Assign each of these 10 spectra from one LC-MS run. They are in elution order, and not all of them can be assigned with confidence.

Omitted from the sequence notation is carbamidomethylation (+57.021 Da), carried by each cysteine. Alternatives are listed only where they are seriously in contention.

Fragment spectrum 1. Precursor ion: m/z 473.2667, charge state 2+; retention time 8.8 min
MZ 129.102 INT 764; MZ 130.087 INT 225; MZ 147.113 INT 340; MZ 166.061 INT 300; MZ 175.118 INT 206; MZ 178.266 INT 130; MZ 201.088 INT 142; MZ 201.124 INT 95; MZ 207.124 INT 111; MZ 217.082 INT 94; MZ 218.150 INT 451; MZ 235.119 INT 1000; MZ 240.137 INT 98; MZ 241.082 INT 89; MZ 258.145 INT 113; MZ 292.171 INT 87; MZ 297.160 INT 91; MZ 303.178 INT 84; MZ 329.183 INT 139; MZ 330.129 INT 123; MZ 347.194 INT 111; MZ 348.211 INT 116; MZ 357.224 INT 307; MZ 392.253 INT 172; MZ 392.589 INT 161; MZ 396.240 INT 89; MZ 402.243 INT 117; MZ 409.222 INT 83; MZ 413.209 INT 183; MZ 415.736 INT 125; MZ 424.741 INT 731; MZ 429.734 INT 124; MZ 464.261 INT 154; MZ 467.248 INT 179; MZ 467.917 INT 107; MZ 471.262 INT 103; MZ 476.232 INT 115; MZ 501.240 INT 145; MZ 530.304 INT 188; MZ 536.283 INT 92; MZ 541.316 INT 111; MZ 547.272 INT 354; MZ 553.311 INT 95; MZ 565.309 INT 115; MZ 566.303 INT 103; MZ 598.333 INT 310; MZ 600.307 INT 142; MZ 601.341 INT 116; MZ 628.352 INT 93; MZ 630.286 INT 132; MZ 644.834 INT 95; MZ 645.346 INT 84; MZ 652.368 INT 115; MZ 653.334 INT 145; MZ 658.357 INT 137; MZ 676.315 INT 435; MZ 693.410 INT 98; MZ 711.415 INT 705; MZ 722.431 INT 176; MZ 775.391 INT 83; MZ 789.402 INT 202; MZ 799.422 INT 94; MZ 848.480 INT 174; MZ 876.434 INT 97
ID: PHLGKHEK
Confidence: very strong
Error: -0.4 ppm | Explained intensity: 42% | Cleavage: one end was not made by the enzyme
Peak annotations:
MZ 129.102 INT 764 y1-H2O; MZ 130.087 INT 225 y1-NH3; MZ 147.113 INT 340 y1; MZ 166.061 INT 300 unassigned; MZ 175.118 INT 206 unassigned; MZ 178.266 INT 130 unassigned; MZ 201.088 INT 142 unassigned; MZ 201.124 INT 95 unassigned; MZ 207.124 INT 111 a2; MZ 217.082 INT 94 unassigned; MZ 218.150 INT 451 unassigned; MZ 235.119 INT 1000 b2; MZ 240.137 INT 98 unassigned; MZ 241.082 INT 89 unassigned; MZ 258.145 INT 113 y2-H2O; MZ 292.171 INT 87 unassigned; MZ 297.160 INT 91 unassigned; MZ 303.178 INT 84 unassigned; MZ 329.183 INT 139 unassigned; MZ 330.129 INT 123 unassigned; MZ 347.194 INT 111 unassigned; MZ 348.211 INT 116 unassigned; MZ 357.224 INT 307 unassigned; MZ 392.253 INT 172 unassigned; MZ 392.589 INT 161 unassigned; MZ 396.240 INT 89 unassigned; MZ 402.243 INT 117 unassigned; MZ 409.222 INT 83 unassigned; MZ 413.209 INT 183 unassigned; MZ 415.736 INT 125 y7-H2O^2+; MZ 424.741 INT 731 y7^2+; MZ 429.734 INT 124 unassigned; MZ 464.261 INT 154 precursor-H2O^2+; MZ 467.248 INT 179 unassigned; MZ 467.917 INT 107 unassigned; MZ 471.262 INT 103 unassigned; MZ 476.232 INT 115 unassigned; MZ 501.240 INT 145 unassigned; MZ 530.304 INT 188 unassigned; MZ 536.283 INT 92 unassigned; MZ 541.316 INT 111 y4; MZ 547.272 INT 354 unassigned; MZ 553.311 INT 95 unassigned; MZ 565.309 INT 115 unassigned; MZ 566.303 INT 103 unassigned; MZ 598.333 INT 310 y5; MZ 600.307 INT 142 unassigned; MZ 601.341 INT 116 unassigned; MZ 628.352 INT 93 unassigned; MZ 630.286 INT 132 unassigned; MZ 644.834 INT 95 unassigned; MZ 645.346 INT 84 unassigned; MZ 652.368 INT 115 b6-H2O; MZ 653.334 INT 145 unassigned; MZ 658.357 INT 137 unassigned; MZ 676.315 INT 435 unassigned; MZ 693.410 INT 98 y6-H2O; MZ 711.415 INT 705 y6; MZ 722.431 INT 176 unassigned; MZ 775.391 INT 83 unassigned; MZ 789.402 INT 202 unassigned; MZ 799.422 INT 94 b7; MZ 848.480 INT 174 y7; MZ 876.434 INT 97 unassigned

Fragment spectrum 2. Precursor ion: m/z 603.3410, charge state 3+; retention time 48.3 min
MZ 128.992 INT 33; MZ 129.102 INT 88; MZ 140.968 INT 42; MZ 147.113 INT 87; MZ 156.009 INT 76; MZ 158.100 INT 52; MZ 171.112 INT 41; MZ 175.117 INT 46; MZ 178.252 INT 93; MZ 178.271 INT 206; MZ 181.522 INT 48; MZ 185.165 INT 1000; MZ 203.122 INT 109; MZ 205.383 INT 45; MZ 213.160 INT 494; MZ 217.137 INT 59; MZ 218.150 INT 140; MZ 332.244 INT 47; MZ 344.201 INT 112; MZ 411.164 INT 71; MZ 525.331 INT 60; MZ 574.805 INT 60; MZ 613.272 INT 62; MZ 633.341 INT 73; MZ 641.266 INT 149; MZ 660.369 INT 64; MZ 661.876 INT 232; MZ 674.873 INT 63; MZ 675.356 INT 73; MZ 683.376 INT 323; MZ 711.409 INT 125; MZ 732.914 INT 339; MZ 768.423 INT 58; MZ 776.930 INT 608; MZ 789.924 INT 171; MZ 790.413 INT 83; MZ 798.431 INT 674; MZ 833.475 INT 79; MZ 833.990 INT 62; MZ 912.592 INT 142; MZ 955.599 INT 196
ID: no reliable match

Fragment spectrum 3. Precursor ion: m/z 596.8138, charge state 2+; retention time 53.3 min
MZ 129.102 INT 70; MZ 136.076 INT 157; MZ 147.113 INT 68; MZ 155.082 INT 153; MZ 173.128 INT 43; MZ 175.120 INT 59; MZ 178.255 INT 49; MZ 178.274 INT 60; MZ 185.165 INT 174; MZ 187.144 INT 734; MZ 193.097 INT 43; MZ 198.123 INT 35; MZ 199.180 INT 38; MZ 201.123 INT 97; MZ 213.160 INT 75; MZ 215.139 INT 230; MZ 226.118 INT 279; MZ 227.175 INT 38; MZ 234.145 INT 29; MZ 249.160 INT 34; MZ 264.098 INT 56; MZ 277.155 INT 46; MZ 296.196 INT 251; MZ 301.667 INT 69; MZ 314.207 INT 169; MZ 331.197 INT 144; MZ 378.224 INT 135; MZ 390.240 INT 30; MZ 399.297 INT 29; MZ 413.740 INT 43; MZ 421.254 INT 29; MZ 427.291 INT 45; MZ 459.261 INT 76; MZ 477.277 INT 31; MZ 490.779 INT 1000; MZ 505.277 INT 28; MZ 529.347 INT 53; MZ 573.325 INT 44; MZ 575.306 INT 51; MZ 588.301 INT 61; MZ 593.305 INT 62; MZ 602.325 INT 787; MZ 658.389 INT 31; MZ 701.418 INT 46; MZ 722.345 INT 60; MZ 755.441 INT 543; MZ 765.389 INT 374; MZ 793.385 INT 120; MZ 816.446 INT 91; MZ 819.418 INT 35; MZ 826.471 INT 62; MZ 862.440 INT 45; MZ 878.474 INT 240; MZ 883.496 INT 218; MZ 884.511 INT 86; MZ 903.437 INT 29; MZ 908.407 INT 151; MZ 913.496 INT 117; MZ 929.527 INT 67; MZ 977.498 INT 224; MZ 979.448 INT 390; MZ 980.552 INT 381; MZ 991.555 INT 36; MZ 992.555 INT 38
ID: (+43.01)-GYLDKLEPSK
Confidence: very weak
Peak annotations:
MZ 129.102 INT 70 y1-H2O; MZ 136.076 INT 157 imm Y; MZ 147.113 INT 68 y1; MZ 155.082 INT 153 unassigned; MZ 173.128 INT 43 unassigned; MZ 175.120 INT 59 unassigned; MZ 178.255 INT 49 unassigned; MZ 178.274 INT 60 unassigned; MZ 185.165 INT 174 unassigned; MZ 187.144 INT 734 unassigned; MZ 193.097 INT 43 unassigned; MZ 198.123 INT 35 unassigned; MZ 199.180 INT 38 unassigned; MZ 201.123 INT 97 unassigned; MZ 213.160 INT 75 unassigned; MZ 215.139 INT 230 unassigned; MZ 226.118 INT 279 unassigned; MZ 227.175 INT 38 unassigned; MZ 234.145 INT 29 y2; MZ 249.160 INT 34 unassigned; MZ 264.098 INT 56 b2; MZ 277.155 INT 46 unassigned; MZ 296.196 INT 251 unassigned; MZ 301.667 INT 69 unassigned; MZ 314.207 INT 169 unassigned; MZ 331.197 INT 144 y3; MZ 378.224 INT 135 unassigned; MZ 390.240 INT 30 unassigned; MZ 399.297 INT 29 unassigned; MZ 413.740 INT 43 unassigned; MZ 421.254 INT 29 unassigned; MZ 427.291 INT 45 unassigned; MZ 459.261 INT 76 unassigned; MZ 477.277 INT 31 unassigned; MZ 490.779 INT 1000 unassigned; MZ 505.277 INT 28 unassigned; MZ 529.347 INT 53 unassigned; MZ 573.325 INT 44 y5; MZ 575.306 INT 51 unassigned; MZ 588.301 INT 61 precursor-NH3^2+; MZ 593.305 INT 62 unassigned; MZ 602.325 INT 787 unassigned; MZ 658.389 INT 31 unassigned; MZ 701.418 INT 46 y6; MZ 722.345 INT 60 unassigned; MZ 755.441 INT 543 unassigned; MZ 765.389 INT 374 unassigned; MZ 793.385 INT 120 unassigned; MZ 816.446 INT 91 y7; MZ 819.418 INT 35 unassigned; MZ 826.471 INT 62 unassigned; MZ 862.440 INT 45 unassigned; MZ 878.474 INT 240 unassigned; MZ 883.496 INT 218 unassigned; MZ 884.511 INT 86 unassigned; MZ 903.437 INT 29 unassigned; MZ 908.407 INT 151 unassigned; MZ 913.496 INT 117 unassigned; MZ 929.527 INT 67 y8; MZ 977.498 INT 224 unassigned; MZ 979.448 INT 390 unassigned; MZ 980.552 INT 381 unassigned; MZ 991.555 INT 36 unassigned; MZ 992.555 INT 38 unassigned

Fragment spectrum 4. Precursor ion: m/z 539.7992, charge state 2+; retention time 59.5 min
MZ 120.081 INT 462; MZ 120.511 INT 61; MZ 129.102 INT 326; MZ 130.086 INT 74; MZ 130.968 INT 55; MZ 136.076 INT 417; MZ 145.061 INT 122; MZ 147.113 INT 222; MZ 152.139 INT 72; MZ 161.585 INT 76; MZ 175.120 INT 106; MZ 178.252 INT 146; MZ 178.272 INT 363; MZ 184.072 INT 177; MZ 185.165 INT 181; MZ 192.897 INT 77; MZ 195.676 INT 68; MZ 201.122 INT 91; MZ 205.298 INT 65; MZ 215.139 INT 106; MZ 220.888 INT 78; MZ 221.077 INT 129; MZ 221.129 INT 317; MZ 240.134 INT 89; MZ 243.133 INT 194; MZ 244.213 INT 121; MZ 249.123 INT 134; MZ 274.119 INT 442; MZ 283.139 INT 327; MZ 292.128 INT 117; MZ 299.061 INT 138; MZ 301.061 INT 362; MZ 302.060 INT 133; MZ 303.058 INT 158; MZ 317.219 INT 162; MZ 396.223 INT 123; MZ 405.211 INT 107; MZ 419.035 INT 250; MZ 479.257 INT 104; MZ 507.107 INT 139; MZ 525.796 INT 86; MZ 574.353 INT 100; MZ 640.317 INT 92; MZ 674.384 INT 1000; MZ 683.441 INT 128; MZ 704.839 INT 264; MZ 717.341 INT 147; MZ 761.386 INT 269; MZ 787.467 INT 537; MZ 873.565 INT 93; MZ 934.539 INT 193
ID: (+43.01)-TFITQQGIK
Confidence: strong
Error: +1.8 ppm | Explained intensity: 38%
Peak annotations:
MZ 120.081 INT 462 imm F; MZ 120.511 INT 61 unassigned; MZ 129.102 INT 326 y1-H2O; MZ 130.086 INT 74 y1-NH3; MZ 130.968 INT 55 unassigned; MZ 136.076 INT 417 unassigned; MZ 145.061 INT 122 b1; MZ 147.113 INT 222 y1; MZ 152.139 INT 72 unassigned; MZ 161.585 INT 76 unassigned; MZ 175.120 INT 106 unassigned; MZ 178.252 INT 146 unassigned; MZ 178.272 INT 363 unassigned; MZ 184.072 INT 177 unassigned; MZ 185.165 INT 181 unassigned; MZ 192.897 INT 77 unassigned; MZ 195.676 INT 68 unassigned; MZ 201.122 INT 91 unassigned; MZ 205.298 INT 65 unassigned; MZ 215.139 INT 106 unassigned; MZ 220.888 INT 78 unassigned; MZ 221.077 INT 129 unassigned; MZ 221.129 INT 317 unassigned; MZ 240.134 INT 89 unassigned; MZ 243.133 INT 194 unassigned; MZ 244.213 INT 121 unassigned; MZ 249.123 INT 134 unassigned; MZ 274.119 INT 442 b2-H2O; MZ 283.139 INT 327 unassigned; MZ 292.128 INT 117 b2; MZ 299.061 INT 138 unassigned; MZ 301.061 INT 362 unassigned; MZ 302.060 INT 133 unassigned; MZ 303.058 INT 158 unassigned; MZ 317.219 INT 162 y3; MZ 396.223 INT 123 unassigned; MZ 405.211 INT 107 b3; MZ 419.035 INT 250 unassigned; MZ 479.257 INT 104 unassigned; MZ 507.107 INT 139 unassigned; MZ 525.796 INT 86 unassigned; MZ 574.353 INT 100 unassigned; MZ 640.317 INT 92 unassigned; MZ 674.384 INT 1000 y6; MZ 683.441 INT 128 unassigned; MZ 704.839 INT 264 unassigned; MZ 717.341 INT 147 unassigned; MZ 761.386 INT 269 unassigned; MZ 787.467 INT 537 y7; MZ 873.565 INT 93 unassigned; MZ 934.539 INT 193 y8

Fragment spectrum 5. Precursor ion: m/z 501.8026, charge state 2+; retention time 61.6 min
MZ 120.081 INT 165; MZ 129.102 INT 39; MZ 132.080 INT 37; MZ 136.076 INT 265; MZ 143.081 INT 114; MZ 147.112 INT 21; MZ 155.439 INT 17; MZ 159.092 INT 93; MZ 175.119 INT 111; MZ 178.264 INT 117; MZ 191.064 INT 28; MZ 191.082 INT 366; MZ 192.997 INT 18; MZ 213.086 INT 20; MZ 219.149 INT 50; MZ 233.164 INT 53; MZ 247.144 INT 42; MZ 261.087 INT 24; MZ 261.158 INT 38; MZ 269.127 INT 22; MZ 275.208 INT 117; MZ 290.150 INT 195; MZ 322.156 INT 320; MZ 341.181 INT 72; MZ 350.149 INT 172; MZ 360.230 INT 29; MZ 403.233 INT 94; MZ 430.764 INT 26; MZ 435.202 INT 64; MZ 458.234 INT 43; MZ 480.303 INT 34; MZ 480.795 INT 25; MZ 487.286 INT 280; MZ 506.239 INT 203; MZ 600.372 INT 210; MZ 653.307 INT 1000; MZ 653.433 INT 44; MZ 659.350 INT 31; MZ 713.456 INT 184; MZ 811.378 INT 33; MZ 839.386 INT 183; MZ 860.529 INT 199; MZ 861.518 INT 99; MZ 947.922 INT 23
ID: (+43.01)-VFLLPDKK
Confidence: strong
Error: -0.3 ppm | Explained intensity: 32%
Peak annotations:
MZ 120.081 INT 165 imm F; MZ 129.102 INT 39 y1-H2O; MZ 132.080 INT 37 unassigned; MZ 136.076 INT 265 unassigned; MZ 143.081 INT 114 b1; MZ 147.112 INT 21 y1; MZ 155.439 INT 17 unassigned; MZ 159.092 INT 93 unassigned; MZ 175.119 INT 111 unassigned; MZ 178.264 INT 117 unassigned; MZ 191.064 INT 28 unassigned; MZ 191.082 INT 366 unassigned; MZ 192.997 INT 18 unassigned; MZ 213.086 INT 20 unassigned; MZ 219.149 INT 50 unassigned; MZ 233.164 INT 53 unassigned; MZ 247.144 INT 42 unassigned; MZ 261.087 INT 24 unassigned; MZ 261.158 INT 38 unassigned; MZ 269.127 INT 22 unassigned; MZ 275.208 INT 117 y2; MZ 290.150 INT 195 b2; MZ 322.156 INT 320 unassigned; MZ 341.181 INT 72 int(PDK); MZ 350.149 INT 172 unassigned; MZ 360.230 INT 29 unassigned; MZ 403.233 INT 94 b3; MZ 430.764 INT 26 y7^2+; MZ 435.202 INT 64 unassigned; MZ 458.234 INT 43 unassigned; MZ 480.303 INT 34 unassigned; MZ 480.795 INT 25 unassigned; MZ 487.286 INT 280 y4; MZ 506.239 INT 203 unassigned; MZ 600.372 INT 210 y5; MZ 653.307 INT 1000 unassigned; MZ 653.433 INT 44 unassigned; MZ 659.350 INT 31 unassigned; MZ 713.456 INT 184 y6; MZ 811.378 INT 33 unassigned; MZ 839.386 INT 183 unassigned; MZ 860.529 INT 199 y7; MZ 861.518 INT 99 unassigned; MZ 947.922 INT 23 unassigned

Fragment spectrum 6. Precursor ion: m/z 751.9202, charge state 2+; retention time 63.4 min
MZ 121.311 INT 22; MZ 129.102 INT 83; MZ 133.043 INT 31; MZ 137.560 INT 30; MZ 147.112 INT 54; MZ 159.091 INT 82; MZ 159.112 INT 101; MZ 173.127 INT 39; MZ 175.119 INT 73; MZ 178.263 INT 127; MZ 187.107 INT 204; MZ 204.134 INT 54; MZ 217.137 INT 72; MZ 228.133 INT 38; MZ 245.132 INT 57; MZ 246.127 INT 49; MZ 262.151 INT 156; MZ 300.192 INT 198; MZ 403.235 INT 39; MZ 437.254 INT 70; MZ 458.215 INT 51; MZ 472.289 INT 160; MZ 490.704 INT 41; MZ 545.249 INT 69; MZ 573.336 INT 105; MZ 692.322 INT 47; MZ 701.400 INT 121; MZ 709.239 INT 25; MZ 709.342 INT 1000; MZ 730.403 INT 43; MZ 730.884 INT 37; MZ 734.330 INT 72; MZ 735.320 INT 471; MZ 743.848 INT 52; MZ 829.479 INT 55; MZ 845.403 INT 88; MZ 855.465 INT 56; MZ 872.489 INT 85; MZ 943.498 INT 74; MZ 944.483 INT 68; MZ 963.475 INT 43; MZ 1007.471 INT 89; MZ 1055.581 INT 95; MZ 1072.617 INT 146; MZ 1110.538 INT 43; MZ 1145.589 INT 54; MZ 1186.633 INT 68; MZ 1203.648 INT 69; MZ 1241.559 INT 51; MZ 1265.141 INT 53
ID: SVLMSLK(+43.01)QTPLSR
Confidence: strong
Error: -1.9 ppm | Explained intensity: 33%
Peak annotations:
MZ 121.311 INT 22 unassigned; MZ 129.102 INT 83 unassigned; MZ 133.043 INT 31 unassigned; MZ 137.560 INT 30 unassigned; MZ 147.112 INT 54 unassigned; MZ 159.091 INT 82 unassigned; MZ 159.112 INT 101 a2; MZ 173.127 INT 39 unassigned; MZ 175.119 INT 73 y1; MZ 178.263 INT 127 unassigned; MZ 187.107 INT 204 b2; MZ 204.134 INT 54 unassigned; MZ 217.137 INT 72 unassigned; MZ 228.133 INT 38 unassigned; MZ 245.132 INT 57 unassigned; MZ 246.127 INT 49 unassigned; MZ 262.151 INT 156 y2; MZ 300.192 INT 198 b3; MZ 403.235 INT 39 unassigned; MZ 437.254 INT 70 unassigned; MZ 458.215 INT 51 unassigned; MZ 472.289 INT 160 y4; MZ 490.704 INT 41 unassigned; MZ 545.249 INT 69 unassigned; MZ 573.336 INT 105 y5; MZ 692.322 INT 47 unassigned; MZ 701.400 INT 121 y6; MZ 709.239 INT 25 unassigned; MZ 709.342 INT 1000 unassigned; MZ 730.403 INT 43 unassigned; MZ 730.884 INT 37 unassigned; MZ 734.330 INT 72 unassigned; MZ 735.320 INT 471 unassigned; MZ 743.848 INT 52 unassigned; MZ 829.479 INT 55 unassigned; MZ 845.403 INT 88 unassigned; MZ 855.465 INT 56 y7-NH3; MZ 872.489 INT 85 y7; MZ 943.498 INT 74 unassigned; MZ 944.483 INT 68 unassigned; MZ 963.475 INT 43 unassigned; MZ 1007.471 INT 89 unassigned; MZ 1055.581 INT 95 y9-NH3; MZ 1072.617 INT 146 y9; MZ 1110.538 INT 43 unassigned; MZ 1145.589 INT 54 unassigned; MZ 1186.633 INT 68 y10-NH3; MZ 1203.648 INT 69 y10; MZ 1241.559 INT 51 unassigned; MZ 1265.141 INT 53 unassigned

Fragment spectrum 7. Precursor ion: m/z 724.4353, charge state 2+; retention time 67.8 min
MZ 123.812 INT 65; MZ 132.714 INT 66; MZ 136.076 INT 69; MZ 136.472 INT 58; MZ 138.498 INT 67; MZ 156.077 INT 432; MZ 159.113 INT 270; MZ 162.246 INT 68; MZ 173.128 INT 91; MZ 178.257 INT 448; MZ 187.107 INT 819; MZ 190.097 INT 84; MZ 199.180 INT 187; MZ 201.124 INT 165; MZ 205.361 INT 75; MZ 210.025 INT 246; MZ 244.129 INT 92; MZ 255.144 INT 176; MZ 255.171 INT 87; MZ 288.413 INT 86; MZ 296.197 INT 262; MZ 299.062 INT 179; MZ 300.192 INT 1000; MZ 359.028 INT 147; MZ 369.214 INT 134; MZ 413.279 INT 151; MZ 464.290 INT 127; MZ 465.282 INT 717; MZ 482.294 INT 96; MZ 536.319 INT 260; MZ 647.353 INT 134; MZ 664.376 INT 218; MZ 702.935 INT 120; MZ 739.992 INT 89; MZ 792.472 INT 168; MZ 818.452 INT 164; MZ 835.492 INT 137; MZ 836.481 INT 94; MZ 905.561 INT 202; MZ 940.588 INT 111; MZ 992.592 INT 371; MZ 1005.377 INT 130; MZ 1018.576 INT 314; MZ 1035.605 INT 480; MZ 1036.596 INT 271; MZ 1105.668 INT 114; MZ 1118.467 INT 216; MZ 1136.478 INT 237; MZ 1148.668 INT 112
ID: unidentified

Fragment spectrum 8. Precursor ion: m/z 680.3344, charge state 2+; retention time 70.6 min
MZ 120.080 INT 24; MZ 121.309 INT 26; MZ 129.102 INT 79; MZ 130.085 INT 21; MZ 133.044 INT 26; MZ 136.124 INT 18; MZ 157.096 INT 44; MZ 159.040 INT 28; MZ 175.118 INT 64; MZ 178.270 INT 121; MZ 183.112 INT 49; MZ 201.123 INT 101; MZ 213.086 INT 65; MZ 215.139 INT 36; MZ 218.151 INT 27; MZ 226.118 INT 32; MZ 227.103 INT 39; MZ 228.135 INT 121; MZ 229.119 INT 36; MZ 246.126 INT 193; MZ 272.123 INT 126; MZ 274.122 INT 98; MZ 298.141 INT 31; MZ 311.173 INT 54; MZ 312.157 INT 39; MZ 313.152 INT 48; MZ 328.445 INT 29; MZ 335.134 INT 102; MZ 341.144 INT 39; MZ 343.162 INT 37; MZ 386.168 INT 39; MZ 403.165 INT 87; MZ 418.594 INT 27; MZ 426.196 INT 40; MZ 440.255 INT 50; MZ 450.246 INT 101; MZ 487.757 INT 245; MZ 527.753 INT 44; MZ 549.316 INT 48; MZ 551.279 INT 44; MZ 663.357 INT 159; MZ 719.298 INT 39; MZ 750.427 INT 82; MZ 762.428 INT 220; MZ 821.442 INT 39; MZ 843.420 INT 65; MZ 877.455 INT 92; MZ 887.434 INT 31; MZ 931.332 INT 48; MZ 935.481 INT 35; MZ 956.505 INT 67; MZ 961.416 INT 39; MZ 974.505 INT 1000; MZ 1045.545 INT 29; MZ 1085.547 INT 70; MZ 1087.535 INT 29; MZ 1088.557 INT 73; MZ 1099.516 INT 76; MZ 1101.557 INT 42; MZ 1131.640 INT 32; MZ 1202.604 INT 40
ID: (+43.01)-DLNPDVNVFQR
Confidence: strong
Error: -2.7 ppm | Explained intensity: 53%
Peak annotations:
MZ 120.080 INT 24 imm F; MZ 121.309 INT 26 unassigned; MZ 129.102 INT 79 unassigned; MZ 130.085 INT 21 unassigned; MZ 133.044 INT 26 unassigned; MZ 136.124 INT 18 unassigned; MZ 157.096 INT 44 unassigned; MZ 159.040 INT 28 b1; MZ 175.118 INT 64 y1; MZ 178.270 INT 121 unassigned; MZ 183.112 INT 49 unassigned; MZ 201.123 INT 101 unassigned; MZ 213.086 INT 65 int(PD); MZ 215.139 INT 36 unassigned; MZ 218.151 INT 27 unassigned; MZ 226.118 INT 32 unassigned; MZ 227.103 INT 39 unassigned; MZ 228.135 INT 121 int(LN); MZ 229.119 INT 36 unassigned; MZ 246.126 INT 193 unassigned; MZ 272.123 INT 126 b2; MZ 274.122 INT 98 unassigned; MZ 298.141 INT 31 unassigned; MZ 311.173 INT 54 unassigned; MZ 312.157 INT 39 int(PDV); MZ 313.152 INT 48 unassigned; MZ 328.445 INT 29 unassigned; MZ 335.134 INT 102 unassigned; MZ 341.144 INT 39 unassigned; MZ 343.162 INT 37 unassigned; MZ 386.168 INT 39 b3; MZ 403.165 INT 87 unassigned; MZ 418.594 INT 27 unassigned; MZ 426.196 INT 40 int(NPDV); MZ 440.255 INT 50 unassigned; MZ 450.246 INT 101 y3; MZ 487.757 INT 245 y8^2+; MZ 527.753 INT 44 unassigned; MZ 549.316 INT 48 y4; MZ 551.279 INT 44 unassigned; MZ 663.357 INT 159 y5; MZ 719.298 INT 39 unassigned; MZ 750.427 INT 82 unassigned; MZ 762.428 INT 220 y6; MZ 821.442 INT 39 unassigned; MZ 843.420 INT 65 unassigned; MZ 877.455 INT 92 y7; MZ 887.434 INT 31 unassigned; MZ 931.332 INT 48 unassigned; MZ 935.481 INT 35 unassigned; MZ 956.505 INT 67 y8-H2O; MZ 961.416 INT 39 unassigned; MZ 974.505 INT 1000 y8; MZ 1045.545 INT 29 unassigned; MZ 1085.547 INT 70 unassigned; MZ 1087.535 INT 29 unassigned; MZ 1088.557 INT 73 y9; MZ 1099.516 INT 76 unassigned; MZ 1101.557 INT 42 unassigned; MZ 1131.640 INT 32 unassigned; MZ 1202.604 INT 40 unassigned

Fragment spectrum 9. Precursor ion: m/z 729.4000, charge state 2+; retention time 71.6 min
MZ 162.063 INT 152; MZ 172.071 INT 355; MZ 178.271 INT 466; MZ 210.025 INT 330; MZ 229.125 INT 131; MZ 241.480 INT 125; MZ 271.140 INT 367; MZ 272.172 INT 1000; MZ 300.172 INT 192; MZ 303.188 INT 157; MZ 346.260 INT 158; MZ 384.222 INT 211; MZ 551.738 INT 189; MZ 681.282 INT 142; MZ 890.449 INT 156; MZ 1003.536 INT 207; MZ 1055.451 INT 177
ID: (+43.01)-QVLALQSQLADTK
Confidence: weak
Peak annotations:
MZ 162.063 INT 152 unassigned; MZ 172.071 INT 355 b1; MZ 178.271 INT 466 unassigned; MZ 210.025 INT 330 unassigned; MZ 229.125 INT 131 unassigned; MZ 241.480 INT 125 unassigned; MZ 271.140 INT 367 b2; MZ 272.172 INT 1000 unassigned; MZ 300.172 INT 192 unassigned; MZ 303.188 INT 157 unassigned; MZ 346.260 INT 158 unassigned; MZ 384.222 INT 211 b3; MZ 551.738 INT 189 unassigned; MZ 681.282 INT 142 unassigned; MZ 890.449 INT 156 y8; MZ 1003.536 INT 207 y9; MZ 1055.451 INT 177 unassigned

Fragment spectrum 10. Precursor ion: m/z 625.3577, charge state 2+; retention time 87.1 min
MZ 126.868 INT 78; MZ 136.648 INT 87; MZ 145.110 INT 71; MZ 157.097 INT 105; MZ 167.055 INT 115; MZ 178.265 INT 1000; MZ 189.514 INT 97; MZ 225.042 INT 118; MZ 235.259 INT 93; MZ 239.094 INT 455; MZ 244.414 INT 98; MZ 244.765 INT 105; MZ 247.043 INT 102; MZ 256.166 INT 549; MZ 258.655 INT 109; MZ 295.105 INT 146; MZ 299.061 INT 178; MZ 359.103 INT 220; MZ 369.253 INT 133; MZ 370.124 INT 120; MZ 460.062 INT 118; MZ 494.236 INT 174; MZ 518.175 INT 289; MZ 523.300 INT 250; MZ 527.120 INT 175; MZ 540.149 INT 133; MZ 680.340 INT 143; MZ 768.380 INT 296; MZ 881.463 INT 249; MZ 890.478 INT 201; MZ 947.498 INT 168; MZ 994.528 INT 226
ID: (+43.01)-LVLLNMPGPPR
Confidence: strong
Error: -0.3 ppm | Explained intensity: 25%
Peak annotations:
MZ 126.868 INT 78 unassigned; MZ 136.648 INT 87 unassigned; MZ 145.110 INT 71 unassigned; MZ 157.097 INT 105 b1; MZ 167.055 INT 115 unassigned; MZ 178.265 INT 1000 unassigned; MZ 189.514 INT 97 unassigned; MZ 225.042 INT 118 unassigned; MZ 235.259 INT 93 unassigned; MZ 239.094 INT 455 unassigned; MZ 244.414 INT 98 unassigned; MZ 244.765 INT 105 unassigned; MZ 247.043 INT 102 unassigned; MZ 256.166 INT 549 b2; MZ 258.655 INT 109 unassigned; MZ 295.105 INT 146 unassigned; MZ 299.061 INT 178 unassigned; MZ 359.103 INT 220 unassigned; MZ 369.253 INT 133 b3; MZ 370.124 INT 120 unassigned; MZ 460.062 INT 118 unassigned; MZ 494.236 INT 174 unassigned; MZ 518.175 INT 289 unassigned; MZ 523.300 INT 250 y5; MZ 527.120 INT 175 unassigned; MZ 540.149 INT 133 unassigned; MZ 680.340 INT 143 unassigned; MZ 768.380 INT 296 y7; MZ 881.463 INT 249 y8; MZ 890.478 INT 201 unassigned; MZ 947.498 INT 168 unassigned; MZ 994.528 INT 226 unassigned

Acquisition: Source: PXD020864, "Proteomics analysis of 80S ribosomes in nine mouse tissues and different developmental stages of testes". In terms of species, the sample is from Mus musculus. The study profiles the protein composition of 80S monosomes purified from nine adult mouse tissues to look for tissue-specific ribosome heterogeneity. It also profiles testes at 1, 2, 3 and 4 weeks after birth to follow ribosome composition during testis development. 80S monosomes isolated; proteins extracted in urea buffer, trypsin digested, desalted on tC18 Sep-Pak; nanoLC (Easy-nLC 1200, PepMap C18 trap and 25 cm analytical column) coupled to Orbitrap Fusion Lumos. The sample: material: brain; time: adult; extract: 80S ribosome (monosome) proteins. enzyme=trypsin. Acquired on Orbitrap Fusion Lumos with HCD.